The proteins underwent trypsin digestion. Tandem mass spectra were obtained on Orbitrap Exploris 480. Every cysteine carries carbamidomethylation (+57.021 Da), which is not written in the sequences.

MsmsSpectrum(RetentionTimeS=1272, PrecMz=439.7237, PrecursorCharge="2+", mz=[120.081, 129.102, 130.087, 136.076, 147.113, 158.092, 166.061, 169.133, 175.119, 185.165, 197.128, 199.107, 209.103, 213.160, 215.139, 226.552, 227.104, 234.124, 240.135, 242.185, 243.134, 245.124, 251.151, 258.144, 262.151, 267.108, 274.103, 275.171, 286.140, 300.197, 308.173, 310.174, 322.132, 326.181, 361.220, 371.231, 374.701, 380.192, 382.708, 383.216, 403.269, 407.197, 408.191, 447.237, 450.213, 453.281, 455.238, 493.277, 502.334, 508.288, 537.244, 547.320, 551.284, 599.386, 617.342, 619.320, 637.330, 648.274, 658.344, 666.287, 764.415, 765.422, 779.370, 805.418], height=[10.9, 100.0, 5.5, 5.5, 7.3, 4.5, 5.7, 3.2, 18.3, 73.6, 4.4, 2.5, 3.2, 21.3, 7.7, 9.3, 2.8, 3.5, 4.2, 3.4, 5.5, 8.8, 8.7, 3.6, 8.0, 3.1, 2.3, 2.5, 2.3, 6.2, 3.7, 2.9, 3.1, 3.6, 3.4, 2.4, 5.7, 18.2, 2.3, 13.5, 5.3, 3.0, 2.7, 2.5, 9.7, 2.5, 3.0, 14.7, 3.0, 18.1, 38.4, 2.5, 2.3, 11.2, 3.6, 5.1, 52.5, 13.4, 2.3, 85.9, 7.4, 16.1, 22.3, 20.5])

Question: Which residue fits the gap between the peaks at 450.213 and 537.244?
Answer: The step is 87.031; serine (S) has residue mass 87.032 and matches it.

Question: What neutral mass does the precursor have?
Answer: The m/z less the proton mass (1.00728), all multiplied by 2, is 877.433 Da.

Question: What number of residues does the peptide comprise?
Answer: Residues: 8.

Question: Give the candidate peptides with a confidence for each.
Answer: VLESGMSR [secure, 99%]

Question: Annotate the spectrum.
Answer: y1-NH3 = 158.09 | y1 = 175.12 | a2 = 185.17 | b2 = 213.16 | int(LE-CO) = 215.14 | int(LE) = 243.13 | y2-NH3 = 245.12 | y2 = 262.15 | int(ESG) = 274.10 | y4 = 450.21 | y5 = 537.24 | y6-H2O = 648.27 | y6 = 666.29 | y7 = 779.37
Likely also present: IHELPEPVKQK (3+, m/z 439.92): y1 = 147.11 | b2 = 251.15 | y2 = 275.17 | b3 = 380.19 | y3 = 403.27 | b4 = 493.28 | y4 = 502.33 | y5 = 599.39